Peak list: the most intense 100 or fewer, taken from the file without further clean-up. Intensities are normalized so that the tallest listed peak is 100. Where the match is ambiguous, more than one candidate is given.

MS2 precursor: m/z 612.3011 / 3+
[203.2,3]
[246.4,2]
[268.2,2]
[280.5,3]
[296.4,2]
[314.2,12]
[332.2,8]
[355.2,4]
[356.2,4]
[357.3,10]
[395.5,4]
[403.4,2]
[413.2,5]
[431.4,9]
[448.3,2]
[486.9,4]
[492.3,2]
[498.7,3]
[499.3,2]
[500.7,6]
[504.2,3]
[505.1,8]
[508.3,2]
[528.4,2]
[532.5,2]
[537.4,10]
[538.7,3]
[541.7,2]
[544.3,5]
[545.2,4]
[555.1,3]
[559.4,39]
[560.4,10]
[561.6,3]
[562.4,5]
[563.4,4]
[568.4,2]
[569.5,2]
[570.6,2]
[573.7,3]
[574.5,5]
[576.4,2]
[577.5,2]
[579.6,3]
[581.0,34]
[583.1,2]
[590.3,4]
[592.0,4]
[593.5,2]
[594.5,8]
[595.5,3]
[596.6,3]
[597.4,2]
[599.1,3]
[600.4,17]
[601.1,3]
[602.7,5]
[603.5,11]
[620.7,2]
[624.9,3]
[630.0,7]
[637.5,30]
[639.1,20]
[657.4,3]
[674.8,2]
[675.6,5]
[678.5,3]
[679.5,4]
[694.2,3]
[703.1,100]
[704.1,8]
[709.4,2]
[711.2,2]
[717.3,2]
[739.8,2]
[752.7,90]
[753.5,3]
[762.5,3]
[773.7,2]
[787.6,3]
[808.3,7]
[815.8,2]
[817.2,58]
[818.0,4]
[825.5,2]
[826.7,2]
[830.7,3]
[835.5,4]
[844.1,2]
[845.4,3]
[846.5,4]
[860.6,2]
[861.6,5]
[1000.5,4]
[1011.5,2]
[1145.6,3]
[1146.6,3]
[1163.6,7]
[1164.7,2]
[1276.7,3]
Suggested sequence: DSEVMLSTHYLPSEVK [99%]
Molecular formula: C80H127N19O28S | Precursor mass error: -0.2 ppm | Bonds covered: 11 of 15 | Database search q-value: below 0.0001
Explained peaks:
mz,ion
203.2,b2
314.2,b3-H2O
332.2,b3
357.3,y3-H2O
413.2,b4-H2O
431.4,b4
486.9,y8^2
537.4,y9^2
544.3,b5-H2O
559.4,y5
560.4,y5 13C
562.4,b5
581.0,y10^2
637.5,y11^2
639.1,b11^2
657.4,b6-H2O
703.1,y12^2
752.7,y13^2
762.5,b7
817.2,y14^2
860.6,y15^2
1000.5,b9
1145.6,b10-H2O
1163.6,b10
1164.7,b10 13C
1276.7,b11

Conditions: Species listed for the study: Bathymodiolus thermophilus and Bathymodiolus azoricus. Sample details: material: gill tissue. Digest: trypsin. Fragment tolerance: 0.5 m/z.